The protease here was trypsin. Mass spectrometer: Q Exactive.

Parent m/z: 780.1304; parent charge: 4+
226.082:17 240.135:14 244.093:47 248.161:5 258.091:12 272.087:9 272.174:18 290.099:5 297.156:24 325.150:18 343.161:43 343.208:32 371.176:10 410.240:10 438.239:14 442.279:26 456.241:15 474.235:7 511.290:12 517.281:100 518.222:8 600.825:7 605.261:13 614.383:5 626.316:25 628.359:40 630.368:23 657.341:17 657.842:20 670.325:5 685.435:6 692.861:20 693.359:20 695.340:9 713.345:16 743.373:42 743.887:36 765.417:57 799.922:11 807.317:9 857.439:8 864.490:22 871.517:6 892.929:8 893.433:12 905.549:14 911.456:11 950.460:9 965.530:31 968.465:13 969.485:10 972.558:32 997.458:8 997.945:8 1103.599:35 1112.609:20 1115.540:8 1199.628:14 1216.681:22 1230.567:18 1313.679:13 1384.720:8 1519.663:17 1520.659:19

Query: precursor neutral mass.
The m/z less the proton mass (1.00728), all multiplied by 4, is 3116.492 Da.

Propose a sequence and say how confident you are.
[Gln->pyro-Glu]-QKTGLDSPTGFDSSDITANSFTVHWVAPR
P(correct): 99%

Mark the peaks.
[(240.135, "b(2)"), (272.087, "int(DSS-18)"), (272.174, "y(2)"), (290.099, "int(DSS)"), (343.161, "int(SPTG)"), (343.208, "y(3)"), (442.279, "y(4)"), (511.290, "b(5)"), (518.222, "int(PTGFD)"), (605.261, "int(PTGFDS)"), (626.316, "b(6)"), (628.359, "y(5)"), (657.341, "y(11)^2"), (657.842, "y(11)^2 isotope"), (692.861, "y(12)^2"), (693.359, "y(12)^2 isotope"), (695.340, "b(7)-18"), (713.345, "b(7)"), (743.373, "y(13)^2"), (765.417, "y(6)"), (799.922, "y(14)^2"), (857.439, "y(15)^2"), (864.490, "y(7)"), (893.433, "b(9)-18"), (911.456, "b(9)"), (950.460, "b(10)-18"), (965.530, "y(8)"), (968.465, "b(10)"), (1112.609, "y(9)"), (1115.540, "b(11)"), (1199.628, "y(10)"), (1230.567, "b(12)"), (1313.679, "y(11)"), (1384.720, "y(12)"), (1519.663, "b(15)"), (1520.659, "b(15) isotope")]

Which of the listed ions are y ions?
y2, y3, y4, y5, y6, y7, y8, y9, y10, y11, y12, y13, y14 and y15.

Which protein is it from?
Fibronectin (Fn1, P11276), residues 1444 to 1472.

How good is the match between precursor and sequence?
Error +2.7 ppm vs. calculated m/z 780.1283.